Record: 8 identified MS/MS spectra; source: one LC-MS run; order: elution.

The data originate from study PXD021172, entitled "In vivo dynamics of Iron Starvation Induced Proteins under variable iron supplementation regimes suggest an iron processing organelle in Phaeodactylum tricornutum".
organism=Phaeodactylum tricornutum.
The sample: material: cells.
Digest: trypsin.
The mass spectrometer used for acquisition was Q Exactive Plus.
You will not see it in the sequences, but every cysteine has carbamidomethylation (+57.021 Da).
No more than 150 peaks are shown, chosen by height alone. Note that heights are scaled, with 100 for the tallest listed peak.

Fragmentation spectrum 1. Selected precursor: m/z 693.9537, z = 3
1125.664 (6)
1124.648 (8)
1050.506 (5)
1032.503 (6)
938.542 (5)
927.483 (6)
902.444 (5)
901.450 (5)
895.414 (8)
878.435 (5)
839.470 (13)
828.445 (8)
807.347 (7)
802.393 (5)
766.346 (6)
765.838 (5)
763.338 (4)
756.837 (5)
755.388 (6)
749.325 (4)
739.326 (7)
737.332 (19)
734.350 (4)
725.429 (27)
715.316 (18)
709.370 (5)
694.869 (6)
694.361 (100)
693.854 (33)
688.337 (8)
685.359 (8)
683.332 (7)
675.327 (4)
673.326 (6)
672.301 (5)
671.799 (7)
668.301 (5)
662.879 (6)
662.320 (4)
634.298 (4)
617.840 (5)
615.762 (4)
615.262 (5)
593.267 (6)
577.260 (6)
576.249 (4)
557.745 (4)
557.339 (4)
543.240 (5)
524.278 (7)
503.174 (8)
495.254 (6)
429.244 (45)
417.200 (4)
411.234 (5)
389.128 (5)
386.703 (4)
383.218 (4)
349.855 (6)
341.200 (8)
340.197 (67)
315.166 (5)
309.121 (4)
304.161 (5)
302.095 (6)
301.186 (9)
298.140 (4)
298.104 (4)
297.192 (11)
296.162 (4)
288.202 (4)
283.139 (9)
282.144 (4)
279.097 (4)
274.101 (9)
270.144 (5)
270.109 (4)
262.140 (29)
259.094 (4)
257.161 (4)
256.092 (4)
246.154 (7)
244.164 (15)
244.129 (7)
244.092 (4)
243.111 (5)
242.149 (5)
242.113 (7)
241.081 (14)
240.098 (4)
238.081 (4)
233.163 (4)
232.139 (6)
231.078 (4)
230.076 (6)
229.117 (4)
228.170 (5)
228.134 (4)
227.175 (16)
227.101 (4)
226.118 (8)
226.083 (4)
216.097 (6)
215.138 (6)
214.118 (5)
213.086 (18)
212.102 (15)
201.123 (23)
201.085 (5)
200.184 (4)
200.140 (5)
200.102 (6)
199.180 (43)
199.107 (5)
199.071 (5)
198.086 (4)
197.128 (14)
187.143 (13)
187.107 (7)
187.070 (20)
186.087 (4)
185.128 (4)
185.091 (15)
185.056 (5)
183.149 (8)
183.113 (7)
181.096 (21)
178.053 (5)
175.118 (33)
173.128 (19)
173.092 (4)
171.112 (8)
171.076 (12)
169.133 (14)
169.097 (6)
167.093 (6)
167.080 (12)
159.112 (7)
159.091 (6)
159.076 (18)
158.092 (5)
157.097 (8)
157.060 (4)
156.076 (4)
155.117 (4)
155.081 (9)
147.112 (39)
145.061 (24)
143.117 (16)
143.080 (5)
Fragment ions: 145.061 = b2, 147.112 = y1, 244.129 = y2-18, 256.092 = b3-18, 262.140 = y2, 274.101 = b3, 557.745 = y9^2+, 615.262 = y10^2+, 615.762 = y10^2+ 13C, 671.799 = y11^2+, 672.301 = y11^2+ 13C, 673.326 = y6-64, 715.316 = y12^2+, 756.837 = y13-18^2+, 765.838 = y13^2+, 766.346 = y13^2+ 13C
Top candidate: SGEEM[Oxidation]TSLDDYVGRM[Oxidation]DDK (confidence 99%)

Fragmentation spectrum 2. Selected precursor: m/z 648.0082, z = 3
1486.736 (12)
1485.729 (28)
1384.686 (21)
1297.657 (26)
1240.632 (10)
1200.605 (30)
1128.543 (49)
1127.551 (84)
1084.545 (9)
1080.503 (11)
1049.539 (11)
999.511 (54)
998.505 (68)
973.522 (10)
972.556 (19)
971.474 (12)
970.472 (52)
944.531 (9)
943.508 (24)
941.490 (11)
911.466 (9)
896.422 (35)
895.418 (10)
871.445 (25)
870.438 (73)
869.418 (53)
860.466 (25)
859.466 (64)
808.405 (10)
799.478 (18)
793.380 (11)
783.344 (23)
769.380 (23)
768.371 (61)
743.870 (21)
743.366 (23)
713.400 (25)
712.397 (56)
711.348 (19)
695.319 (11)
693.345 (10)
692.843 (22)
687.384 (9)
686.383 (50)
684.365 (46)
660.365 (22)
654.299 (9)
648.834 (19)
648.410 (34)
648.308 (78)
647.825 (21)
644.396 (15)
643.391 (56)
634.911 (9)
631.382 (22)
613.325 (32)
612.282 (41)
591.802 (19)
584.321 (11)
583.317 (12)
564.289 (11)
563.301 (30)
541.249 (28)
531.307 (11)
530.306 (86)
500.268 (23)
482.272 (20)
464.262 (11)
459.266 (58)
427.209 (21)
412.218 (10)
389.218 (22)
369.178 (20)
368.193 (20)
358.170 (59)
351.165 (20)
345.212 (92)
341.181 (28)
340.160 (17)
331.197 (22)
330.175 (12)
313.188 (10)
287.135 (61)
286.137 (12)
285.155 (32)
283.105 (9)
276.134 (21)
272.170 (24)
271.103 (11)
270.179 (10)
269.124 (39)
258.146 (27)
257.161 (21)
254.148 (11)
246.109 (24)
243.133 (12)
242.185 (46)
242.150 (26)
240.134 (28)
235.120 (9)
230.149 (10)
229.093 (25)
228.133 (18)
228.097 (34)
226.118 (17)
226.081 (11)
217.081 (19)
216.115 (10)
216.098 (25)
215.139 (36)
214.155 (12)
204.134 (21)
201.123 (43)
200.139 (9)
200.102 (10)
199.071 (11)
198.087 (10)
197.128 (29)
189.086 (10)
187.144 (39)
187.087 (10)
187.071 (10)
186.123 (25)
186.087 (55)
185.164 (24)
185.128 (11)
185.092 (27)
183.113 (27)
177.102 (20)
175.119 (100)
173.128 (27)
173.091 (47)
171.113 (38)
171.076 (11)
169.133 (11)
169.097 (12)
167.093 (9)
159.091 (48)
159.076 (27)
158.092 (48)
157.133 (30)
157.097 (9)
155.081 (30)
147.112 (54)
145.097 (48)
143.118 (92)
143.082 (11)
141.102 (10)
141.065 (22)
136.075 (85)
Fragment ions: 158.092 = y1-17, 169.097 = b2-17, 175.119 = y1, 186.123 = b2, 200.102 = internal-GAA, 228.133 = internal-GVA, 240.134 = b3-17, 242.150 = internal-AIG, 257.161 = b3, 258.146 = internal-TGV, 285.155 = internal-VAN, 286.137 = internal-IGD, 313.188 = internal-GAAI, 427.209 = y3, 541.249 = y4, 612.282 = y5, 613.325 = b7, 711.348 = y6, 712.397 = b8, 713.400 = b8 13C, 768.371 = y7, 769.380 = y7 13C, 859.466 = b9, 860.466 = b9 13C, 869.418 = y8, 870.438 = y17-17^2+, 970.472 = y9, 971.474 = y9 13C, 972.556 = b10
Top candidate: KGAAIGDVFLTTGVANHDR (confidence 99%)

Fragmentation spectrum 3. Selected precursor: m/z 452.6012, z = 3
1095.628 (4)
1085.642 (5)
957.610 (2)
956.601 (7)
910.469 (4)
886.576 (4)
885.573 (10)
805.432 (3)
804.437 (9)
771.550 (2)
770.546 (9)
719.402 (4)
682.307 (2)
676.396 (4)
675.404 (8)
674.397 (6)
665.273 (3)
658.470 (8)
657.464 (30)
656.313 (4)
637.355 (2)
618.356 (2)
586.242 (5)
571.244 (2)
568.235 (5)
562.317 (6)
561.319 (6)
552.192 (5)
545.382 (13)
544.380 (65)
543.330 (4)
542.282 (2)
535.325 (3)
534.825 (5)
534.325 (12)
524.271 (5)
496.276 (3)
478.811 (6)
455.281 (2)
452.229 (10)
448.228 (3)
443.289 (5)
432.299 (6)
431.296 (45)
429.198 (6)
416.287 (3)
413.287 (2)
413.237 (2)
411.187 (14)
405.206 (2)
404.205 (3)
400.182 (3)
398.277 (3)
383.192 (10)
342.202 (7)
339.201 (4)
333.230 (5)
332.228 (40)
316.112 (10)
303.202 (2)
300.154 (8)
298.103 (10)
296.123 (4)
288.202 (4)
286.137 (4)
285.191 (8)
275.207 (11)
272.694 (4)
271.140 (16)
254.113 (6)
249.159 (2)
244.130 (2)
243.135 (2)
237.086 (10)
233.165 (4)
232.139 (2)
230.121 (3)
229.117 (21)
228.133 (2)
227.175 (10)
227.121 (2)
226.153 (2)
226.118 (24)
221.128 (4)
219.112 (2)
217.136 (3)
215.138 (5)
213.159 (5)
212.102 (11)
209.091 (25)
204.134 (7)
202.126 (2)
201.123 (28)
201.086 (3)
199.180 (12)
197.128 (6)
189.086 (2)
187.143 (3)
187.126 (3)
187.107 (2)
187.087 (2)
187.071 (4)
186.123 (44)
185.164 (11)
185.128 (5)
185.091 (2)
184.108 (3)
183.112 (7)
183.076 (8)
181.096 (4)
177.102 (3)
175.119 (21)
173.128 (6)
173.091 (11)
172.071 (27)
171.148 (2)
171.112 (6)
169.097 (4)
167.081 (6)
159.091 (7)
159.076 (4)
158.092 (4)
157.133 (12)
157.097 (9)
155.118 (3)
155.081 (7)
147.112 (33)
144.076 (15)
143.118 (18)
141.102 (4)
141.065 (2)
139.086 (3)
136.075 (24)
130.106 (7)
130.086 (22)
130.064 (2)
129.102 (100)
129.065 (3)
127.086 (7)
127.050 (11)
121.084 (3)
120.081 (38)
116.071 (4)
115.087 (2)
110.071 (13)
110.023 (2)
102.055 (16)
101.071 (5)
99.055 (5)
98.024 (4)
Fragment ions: 102.055 = immonium E, 129.102 = y1-18, 130.086 = y1-17, 130.106 = y1-18 13C, 144.076 = a2, 147.112 = y1, 172.071 = b2, 254.113 = b3-17, 271.140 = b3, 272.694 = y5^2+, 275.207 = y2, 285.191 = internal-VGK, 286.137 = internal-GVE, 298.103 = internal-EAD-18, 300.154 = internal-VEA, 316.112 = internal-EAD, 332.228 = y3, 333.230 = y3 13C, 342.202 = internal-DLI, 398.277 = internal-LVGK, 400.182 = b4, 413.237 = internal-ADLI, 413.287 = y4-18, 429.198 = internal-EADL, 431.296 = y4, 432.299 = y4 13C, 443.289 = y8^2+, 478.811 = y9^2+, 534.325 = y10-18^2+, 534.825 = y10-18^2+ 13C, 535.325 = y10-18^2+ 13C2, 543.330 = y10^2+, 544.380 = y5, 545.382 = y5 13C, 568.235 = b6-18, 586.242 = b6, 657.464 = y6, 658.470 = y6 13C, 682.307 = b7-17, 770.546 = y7, 771.550 = y7 13C, 885.573 = y8, 886.576 = y8 13C
Top candidate: NGVEADLILVGKK (confidence 99%)

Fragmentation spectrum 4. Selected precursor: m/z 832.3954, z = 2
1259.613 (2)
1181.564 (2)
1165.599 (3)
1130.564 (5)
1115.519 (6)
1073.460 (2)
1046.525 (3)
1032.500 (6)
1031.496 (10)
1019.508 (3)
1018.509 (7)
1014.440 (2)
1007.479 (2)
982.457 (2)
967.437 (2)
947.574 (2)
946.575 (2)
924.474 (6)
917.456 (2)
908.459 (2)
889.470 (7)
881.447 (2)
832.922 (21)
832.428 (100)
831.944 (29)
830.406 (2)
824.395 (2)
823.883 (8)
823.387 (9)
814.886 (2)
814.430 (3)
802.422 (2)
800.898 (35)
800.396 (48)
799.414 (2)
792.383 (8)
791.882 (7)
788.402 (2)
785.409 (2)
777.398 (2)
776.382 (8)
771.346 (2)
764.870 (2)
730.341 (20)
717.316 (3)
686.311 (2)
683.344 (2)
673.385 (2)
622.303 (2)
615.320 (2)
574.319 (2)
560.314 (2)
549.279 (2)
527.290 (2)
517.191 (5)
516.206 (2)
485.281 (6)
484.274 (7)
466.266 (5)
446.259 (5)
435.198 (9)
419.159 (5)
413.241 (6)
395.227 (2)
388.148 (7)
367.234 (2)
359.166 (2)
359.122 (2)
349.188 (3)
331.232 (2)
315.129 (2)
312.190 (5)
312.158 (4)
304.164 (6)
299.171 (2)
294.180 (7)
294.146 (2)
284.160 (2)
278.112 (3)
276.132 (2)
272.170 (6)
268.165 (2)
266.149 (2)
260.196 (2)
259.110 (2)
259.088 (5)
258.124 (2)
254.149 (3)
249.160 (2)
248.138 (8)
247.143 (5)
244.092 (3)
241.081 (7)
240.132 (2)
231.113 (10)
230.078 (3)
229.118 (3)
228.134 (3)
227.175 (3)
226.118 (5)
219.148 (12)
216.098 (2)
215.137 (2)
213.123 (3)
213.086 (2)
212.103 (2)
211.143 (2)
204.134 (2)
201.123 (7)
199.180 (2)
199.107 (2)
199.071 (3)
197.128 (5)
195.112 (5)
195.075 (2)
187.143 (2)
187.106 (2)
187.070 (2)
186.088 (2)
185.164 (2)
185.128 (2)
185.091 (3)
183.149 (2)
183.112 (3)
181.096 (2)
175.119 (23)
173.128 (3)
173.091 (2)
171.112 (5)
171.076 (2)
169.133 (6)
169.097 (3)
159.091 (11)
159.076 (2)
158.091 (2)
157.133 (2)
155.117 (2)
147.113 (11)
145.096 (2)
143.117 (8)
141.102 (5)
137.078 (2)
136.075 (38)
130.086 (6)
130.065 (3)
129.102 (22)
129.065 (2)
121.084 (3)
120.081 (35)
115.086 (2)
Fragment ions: 120.081 = immonium F, 121.084 = immonium F 13C, 129.102 = y1-18, 130.086 = y1-17, 147.113 = y1, 248.138 = a2, 258.124 = b2-18, 259.110 = b2-17, 260.196 = y2, 276.132 = b2, 315.129 = internal-QDA, 331.232 = y3, 388.148 = b3-17, 446.259 = y4, 516.206 = b4-18, 517.191 = b4-17, 574.319 = y5, 673.385 = y6, 686.311 = y12-17^2+, 785.409 = y7-17, 802.422 = y7, 823.387 = precursor-18^2+, 823.883 = precursor-18^2+ 13C, 917.456 = y8, 1031.496 = y9, 1032.500 = y9 13C, 1130.564 = y10, 1259.613 = y11
Top candidate: QFEEVNDEVQDALK (confidence 99%)

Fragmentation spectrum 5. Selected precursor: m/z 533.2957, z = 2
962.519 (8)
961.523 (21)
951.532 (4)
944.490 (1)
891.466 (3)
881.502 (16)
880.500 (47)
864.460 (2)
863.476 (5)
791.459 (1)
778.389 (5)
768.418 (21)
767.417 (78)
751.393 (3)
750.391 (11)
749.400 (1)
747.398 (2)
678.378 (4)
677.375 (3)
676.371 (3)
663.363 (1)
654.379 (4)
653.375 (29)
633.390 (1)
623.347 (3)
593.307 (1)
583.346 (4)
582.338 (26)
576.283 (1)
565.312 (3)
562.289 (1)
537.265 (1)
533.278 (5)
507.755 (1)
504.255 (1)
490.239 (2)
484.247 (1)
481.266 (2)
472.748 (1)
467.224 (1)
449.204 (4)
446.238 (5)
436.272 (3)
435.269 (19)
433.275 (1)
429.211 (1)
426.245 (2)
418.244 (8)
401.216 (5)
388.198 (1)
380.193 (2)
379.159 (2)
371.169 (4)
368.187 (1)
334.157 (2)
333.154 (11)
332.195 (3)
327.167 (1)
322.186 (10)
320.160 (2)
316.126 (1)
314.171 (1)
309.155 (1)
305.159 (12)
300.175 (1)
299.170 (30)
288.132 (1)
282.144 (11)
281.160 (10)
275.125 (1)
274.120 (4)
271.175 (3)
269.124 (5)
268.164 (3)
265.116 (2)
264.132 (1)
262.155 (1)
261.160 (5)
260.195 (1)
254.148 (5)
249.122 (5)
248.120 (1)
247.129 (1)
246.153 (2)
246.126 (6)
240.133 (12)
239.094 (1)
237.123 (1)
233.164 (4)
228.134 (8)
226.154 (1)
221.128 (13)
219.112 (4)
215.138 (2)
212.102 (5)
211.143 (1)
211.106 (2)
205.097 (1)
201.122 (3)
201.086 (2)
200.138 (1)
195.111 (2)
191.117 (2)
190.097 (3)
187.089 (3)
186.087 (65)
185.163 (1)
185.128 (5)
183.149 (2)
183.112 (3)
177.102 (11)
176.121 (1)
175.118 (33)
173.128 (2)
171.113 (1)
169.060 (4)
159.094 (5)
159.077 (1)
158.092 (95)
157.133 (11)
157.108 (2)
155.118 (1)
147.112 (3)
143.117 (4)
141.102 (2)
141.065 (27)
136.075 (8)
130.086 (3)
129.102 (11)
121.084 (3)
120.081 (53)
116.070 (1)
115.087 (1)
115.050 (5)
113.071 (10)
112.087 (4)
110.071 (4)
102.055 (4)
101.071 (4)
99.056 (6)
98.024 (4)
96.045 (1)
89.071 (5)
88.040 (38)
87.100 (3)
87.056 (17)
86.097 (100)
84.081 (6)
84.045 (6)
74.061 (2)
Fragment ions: 86.097 = immonium L/I, 87.056 = a1, 87.100 = immonium L/I 13C, 112.087 = immonium R-17, 120.081 = immonium F, 121.084 = immonium F 13C, 157.108 = y1-18, 157.133 = internal-AL-28, 158.092 = a2, 159.094 = a2 13C, 169.060 = b2-17, 175.118 = y1, 176.121 = y1 13C, 185.128 = internal-AL, 186.087 = b2, 187.089 = b2 13C, 191.117 = internal-AF-28, 200.138 = internal-LN-28, 219.112 = internal-AF, 228.134 = internal-LN, 233.164 = internal-FL-28, 261.160 = internal-FL, 271.175 = a3, 281.160 = b3-18, 282.144 = b3-17, 299.170 = b3, 300.175 = b3 13C, 305.159 = y2-17, 322.186 = y2, 332.195 = internal-AFL, 333.154 = internal-NAF, 334.157 = internal-NAF 13C, 418.244 = y3-17, 435.269 = y3, 436.272 = y3 13C, 446.238 = internal-LNAF, 467.224 = b5-17, 484.247 = b5, 565.312 = y4-17, 582.338 = y4, 583.346 = y4 13C, 653.375 = y5, 654.379 = y5 13C, 750.391 = y6-17, 751.393 = y6-17 13C, 767.417 = y6, 768.418 = y6 13C, 863.476 = y7-17, 880.500 = y7, 881.502 = y7 13C, 891.466 = b8, 951.532 = y8
Top candidate: NALNAFLFR (confidence 99%)

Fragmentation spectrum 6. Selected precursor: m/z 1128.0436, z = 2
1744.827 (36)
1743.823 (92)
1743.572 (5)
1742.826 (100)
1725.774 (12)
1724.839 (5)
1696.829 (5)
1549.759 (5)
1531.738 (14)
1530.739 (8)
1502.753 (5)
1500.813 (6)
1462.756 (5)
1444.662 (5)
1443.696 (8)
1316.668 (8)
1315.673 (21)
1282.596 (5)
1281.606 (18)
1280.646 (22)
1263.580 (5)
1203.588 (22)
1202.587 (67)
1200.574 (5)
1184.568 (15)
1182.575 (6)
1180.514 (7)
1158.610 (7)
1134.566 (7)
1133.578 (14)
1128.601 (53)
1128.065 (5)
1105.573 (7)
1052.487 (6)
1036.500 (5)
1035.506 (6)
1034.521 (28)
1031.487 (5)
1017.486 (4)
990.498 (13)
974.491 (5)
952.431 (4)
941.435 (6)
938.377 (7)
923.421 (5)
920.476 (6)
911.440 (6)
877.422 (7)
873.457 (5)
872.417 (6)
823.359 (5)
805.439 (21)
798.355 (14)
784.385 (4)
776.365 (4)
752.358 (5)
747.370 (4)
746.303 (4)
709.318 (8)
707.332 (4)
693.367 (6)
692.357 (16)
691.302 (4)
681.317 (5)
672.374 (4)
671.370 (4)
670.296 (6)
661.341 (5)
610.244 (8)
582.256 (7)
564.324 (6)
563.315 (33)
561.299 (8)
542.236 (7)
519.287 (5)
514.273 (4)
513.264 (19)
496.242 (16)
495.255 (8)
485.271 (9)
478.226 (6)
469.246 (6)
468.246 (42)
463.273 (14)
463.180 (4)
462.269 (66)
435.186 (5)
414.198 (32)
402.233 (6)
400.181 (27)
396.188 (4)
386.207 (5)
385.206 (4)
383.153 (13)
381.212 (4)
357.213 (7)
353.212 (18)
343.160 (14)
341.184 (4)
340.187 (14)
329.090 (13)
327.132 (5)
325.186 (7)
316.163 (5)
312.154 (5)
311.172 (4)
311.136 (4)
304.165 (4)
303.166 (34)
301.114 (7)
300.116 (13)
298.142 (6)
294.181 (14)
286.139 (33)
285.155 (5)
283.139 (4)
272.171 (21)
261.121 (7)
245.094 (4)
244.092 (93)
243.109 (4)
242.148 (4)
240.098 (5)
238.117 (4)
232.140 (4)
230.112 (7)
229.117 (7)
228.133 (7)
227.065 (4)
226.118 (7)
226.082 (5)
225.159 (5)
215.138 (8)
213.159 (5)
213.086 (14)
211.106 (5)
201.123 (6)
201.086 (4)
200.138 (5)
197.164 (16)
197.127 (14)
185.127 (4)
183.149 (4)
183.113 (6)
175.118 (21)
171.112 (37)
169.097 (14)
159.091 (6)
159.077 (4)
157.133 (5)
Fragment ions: 171.112 = b2, 286.139 = b3, 294.181 = y2, 300.116 = internal-PDS, 312.154 = internal-VPD, 316.163 = internal-PAF, 325.186 = internal-QVP, 343.160 = internal-DQV, 396.188 = b4-18, 414.198 = b4, 462.269 = y4, 463.180 = internal-PDSY, 463.273 = y4 13C, 485.271 = a5, 495.255 = b5-18, 496.242 = b5-17, 513.264 = b5, 514.273 = b5 13C, 563.315 = y5, 610.244 = internal-PDSYF, 692.357 = y6, 707.332 = b7-18, 709.318 = internal-PDSYFV, 805.439 = y7, 920.476 = y8, 1017.486 = y9-17, 1034.521 = y9, 1133.578 = y10, 1280.646 = y11, 1443.696 = y12, 1530.739 = y13, 1531.738 = y13 13C, 1725.774 = y15-17, 1742.826 = y15, 1743.823 = y15 13C, 1744.827 = y15 13C2
Top candidate: GIDQVPDSYFVNDLETPAFK (confidence 99%)

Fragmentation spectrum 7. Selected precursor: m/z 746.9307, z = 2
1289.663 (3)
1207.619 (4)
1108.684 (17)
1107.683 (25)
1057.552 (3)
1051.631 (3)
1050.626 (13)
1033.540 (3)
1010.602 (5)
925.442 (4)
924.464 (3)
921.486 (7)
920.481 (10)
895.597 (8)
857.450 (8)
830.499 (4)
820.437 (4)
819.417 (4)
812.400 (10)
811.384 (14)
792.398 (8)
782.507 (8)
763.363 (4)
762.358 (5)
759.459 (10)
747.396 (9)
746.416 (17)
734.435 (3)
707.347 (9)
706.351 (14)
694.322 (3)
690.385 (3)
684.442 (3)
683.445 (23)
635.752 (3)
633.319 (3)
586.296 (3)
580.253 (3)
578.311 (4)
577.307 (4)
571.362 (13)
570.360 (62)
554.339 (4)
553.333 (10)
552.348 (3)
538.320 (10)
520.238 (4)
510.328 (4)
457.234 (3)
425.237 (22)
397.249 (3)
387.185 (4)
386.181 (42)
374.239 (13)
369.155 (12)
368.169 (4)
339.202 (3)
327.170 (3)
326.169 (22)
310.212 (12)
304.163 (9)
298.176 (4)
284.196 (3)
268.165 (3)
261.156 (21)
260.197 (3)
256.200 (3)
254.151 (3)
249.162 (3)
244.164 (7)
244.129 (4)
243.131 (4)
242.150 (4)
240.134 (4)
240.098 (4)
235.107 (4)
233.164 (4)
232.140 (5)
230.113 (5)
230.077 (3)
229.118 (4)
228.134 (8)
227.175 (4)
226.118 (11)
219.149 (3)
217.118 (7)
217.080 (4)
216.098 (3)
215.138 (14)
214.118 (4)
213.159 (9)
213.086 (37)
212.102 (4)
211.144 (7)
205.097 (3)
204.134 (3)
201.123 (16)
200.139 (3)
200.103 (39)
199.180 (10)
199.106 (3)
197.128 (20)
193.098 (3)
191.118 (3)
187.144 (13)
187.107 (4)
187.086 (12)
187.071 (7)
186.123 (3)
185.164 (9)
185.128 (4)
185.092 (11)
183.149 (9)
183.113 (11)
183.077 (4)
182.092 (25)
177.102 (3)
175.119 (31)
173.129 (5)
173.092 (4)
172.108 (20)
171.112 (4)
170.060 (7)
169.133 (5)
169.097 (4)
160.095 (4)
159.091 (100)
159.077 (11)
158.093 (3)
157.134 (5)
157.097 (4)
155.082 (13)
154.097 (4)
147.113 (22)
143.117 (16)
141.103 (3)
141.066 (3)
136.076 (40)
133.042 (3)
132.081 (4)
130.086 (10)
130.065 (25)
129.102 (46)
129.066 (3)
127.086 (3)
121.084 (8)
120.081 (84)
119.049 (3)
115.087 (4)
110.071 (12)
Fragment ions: 129.102 = y1-18, 130.086 = y1-17, 147.113 = y1, 159.091 = immonium W, 160.095 = immonium W 13C, 172.108 = a2, 182.092 = b2-18, 183.077 = b2-17, 200.103 = b2, 244.129 = y2-17, 261.156 = y2, 310.212 = internal-VLP, 326.169 = internal-PDI, 327.170 = internal-PDI 13C, 368.169 = b3-18, 369.155 = b3-17, 374.239 = y3, 386.181 = b3, 387.185 = b3 13C, 425.237 = internal-PDIV, 538.320 = internal-PDIVL, 553.333 = y5-17, 554.339 = y5-17 13C, 570.360 = y5, 571.362 = y5 13C, 580.253 = b5-18, 683.445 = y6, 694.322 = b6-17, 782.507 = y7, 792.398 = b7-18, 895.597 = y8, 1107.683 = y10, 1108.684 = y10 13C
Top candidate: QAWPDIVLPVLNK (confidence 99%)

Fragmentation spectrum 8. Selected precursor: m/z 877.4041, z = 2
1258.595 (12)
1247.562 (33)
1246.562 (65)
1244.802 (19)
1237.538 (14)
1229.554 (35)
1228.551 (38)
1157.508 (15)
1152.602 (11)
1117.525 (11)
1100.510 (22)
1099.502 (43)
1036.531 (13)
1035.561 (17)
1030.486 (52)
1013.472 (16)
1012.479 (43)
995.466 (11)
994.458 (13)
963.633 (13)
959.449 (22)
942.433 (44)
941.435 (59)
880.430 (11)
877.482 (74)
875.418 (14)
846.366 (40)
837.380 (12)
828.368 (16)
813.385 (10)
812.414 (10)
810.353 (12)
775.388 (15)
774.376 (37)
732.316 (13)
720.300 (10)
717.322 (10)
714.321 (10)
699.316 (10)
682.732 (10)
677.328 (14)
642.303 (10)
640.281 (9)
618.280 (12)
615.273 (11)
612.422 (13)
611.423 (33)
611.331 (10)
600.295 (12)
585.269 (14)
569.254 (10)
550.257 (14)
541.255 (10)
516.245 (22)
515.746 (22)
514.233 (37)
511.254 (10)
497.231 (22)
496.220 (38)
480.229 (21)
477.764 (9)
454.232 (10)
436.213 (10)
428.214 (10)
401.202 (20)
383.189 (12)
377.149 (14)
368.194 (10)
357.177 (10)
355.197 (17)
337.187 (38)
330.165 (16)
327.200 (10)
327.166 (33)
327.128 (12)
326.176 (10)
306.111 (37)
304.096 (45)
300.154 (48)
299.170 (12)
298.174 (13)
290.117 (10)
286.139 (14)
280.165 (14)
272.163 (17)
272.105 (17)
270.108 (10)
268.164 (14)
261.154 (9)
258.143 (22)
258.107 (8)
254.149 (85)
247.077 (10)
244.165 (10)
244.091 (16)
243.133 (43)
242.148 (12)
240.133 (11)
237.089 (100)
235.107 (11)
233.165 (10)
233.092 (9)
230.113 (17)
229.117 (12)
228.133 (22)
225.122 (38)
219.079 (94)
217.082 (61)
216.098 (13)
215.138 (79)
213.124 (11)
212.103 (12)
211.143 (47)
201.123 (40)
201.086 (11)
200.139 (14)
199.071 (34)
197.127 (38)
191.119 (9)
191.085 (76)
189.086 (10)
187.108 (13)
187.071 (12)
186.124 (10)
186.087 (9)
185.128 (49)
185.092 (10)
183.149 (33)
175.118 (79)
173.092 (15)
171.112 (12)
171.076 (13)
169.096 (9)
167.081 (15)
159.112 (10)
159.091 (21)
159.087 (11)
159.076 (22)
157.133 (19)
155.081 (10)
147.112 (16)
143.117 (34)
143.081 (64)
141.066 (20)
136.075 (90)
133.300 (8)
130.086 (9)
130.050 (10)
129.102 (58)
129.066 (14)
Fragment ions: 215.138 = a2, 219.079 = y2-18, 225.122 = b2-18, 237.089 = y2, 243.133 = b2, 272.105 = internal-GMT-18, 272.163 = a3, 290.117 = internal-GMT, 299.170 = internal-NLA, 300.154 = b3, 306.111 = y3-18, 330.165 = internal-SEI, 357.177 = internal-ENL, 377.149 = y4-18, 401.202 = internal-LASE, 428.214 = internal-AENL, 514.233 = b5-18, 585.269 = b6-18, 732.316 = b7, 846.366 = b8, 941.435 = b9-18, 942.433 = b9-18 13C, 959.449 = b9, 1012.479 = b10-18, 1030.486 = b10, 1099.502 = b11-18, 1100.510 = b11-18 13C, 1117.525 = b11, 1228.551 = b12-18, 1229.554 = b12-18 13C, 1246.562 = b12, 1247.562 = b12 13C
Top candidate: ELGMTAENLASEIASMS (confidence 95%)